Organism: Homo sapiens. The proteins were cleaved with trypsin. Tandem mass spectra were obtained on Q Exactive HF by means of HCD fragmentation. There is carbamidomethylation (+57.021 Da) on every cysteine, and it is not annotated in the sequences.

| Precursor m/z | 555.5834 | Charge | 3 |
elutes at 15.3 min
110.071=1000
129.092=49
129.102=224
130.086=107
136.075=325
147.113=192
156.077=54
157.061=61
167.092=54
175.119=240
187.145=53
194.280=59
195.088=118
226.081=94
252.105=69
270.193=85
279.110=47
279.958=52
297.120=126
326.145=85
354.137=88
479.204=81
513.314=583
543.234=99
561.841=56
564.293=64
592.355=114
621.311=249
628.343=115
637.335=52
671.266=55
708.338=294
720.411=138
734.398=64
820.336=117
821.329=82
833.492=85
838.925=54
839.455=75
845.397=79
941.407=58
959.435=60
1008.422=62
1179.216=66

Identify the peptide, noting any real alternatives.
HGGYQYNHSGFGQGR
Match confidence: 99%

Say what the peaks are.
immonium H (110.071), immonium Y (136.075), a2 (167.092), y1 (175.119), b2 (195.088), b3 (252.105), b8²⁺ (479.204), b5 (543.234), y5 (564.293), y6 (621.311), y7 (708.338), b7 (820.336), y8 (845.397), y9 (959.435)